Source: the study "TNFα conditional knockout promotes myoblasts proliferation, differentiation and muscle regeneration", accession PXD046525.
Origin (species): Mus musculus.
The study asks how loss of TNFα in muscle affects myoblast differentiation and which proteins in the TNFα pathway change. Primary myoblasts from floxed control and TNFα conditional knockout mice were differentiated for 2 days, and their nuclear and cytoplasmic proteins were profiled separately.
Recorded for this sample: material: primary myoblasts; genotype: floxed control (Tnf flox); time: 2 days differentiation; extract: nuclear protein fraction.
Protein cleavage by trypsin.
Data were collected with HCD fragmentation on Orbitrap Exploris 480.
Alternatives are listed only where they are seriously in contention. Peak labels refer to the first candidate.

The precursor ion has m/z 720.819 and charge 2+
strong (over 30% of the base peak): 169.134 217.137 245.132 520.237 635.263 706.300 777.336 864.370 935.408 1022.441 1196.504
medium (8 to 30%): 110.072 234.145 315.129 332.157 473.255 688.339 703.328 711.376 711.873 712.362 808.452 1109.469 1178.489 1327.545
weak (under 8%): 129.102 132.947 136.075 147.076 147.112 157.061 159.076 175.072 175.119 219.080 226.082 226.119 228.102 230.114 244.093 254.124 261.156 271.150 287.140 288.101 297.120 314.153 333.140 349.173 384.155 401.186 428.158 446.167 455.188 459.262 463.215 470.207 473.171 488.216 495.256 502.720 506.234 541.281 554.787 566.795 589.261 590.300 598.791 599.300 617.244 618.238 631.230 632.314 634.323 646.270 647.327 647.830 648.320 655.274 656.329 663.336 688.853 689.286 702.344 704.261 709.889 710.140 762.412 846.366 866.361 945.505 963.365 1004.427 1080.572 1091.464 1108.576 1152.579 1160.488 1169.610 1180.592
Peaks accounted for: 129.102 = y1-H2O, 147.112 = y1, 217.137 = a2, 245.132 = b2, 261.156 = y2, 463.215 = LSFD internal, 470.207 = b4-H2O, 488.216 = b4, 655.274 = y11-H2O²⁺, 688.339 = b6, 935.408 = y8-H2O, 1178.489 = y10-H2O, 1196.504 = y10, 1327.545 = y11
Proposed peptide: LMENLSFDDDNK
Estimated confidence: strong, 95%
PTMs: none; Formula: C60H93N15O24S; Calculated monoisotopic mass: 1439.6239 Da; Explained intensity: 31%; Cleavages seen: 6 of 11; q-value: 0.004; Protein match: EF-hand calcium binding domain 3 (Efcab3, A0A1D5RLM8); Protein's organism: Mus musculus; Measured neutral mass: 1439.623 Da; Stretches of unproven order: E3-N4, L5-S6, F7-D10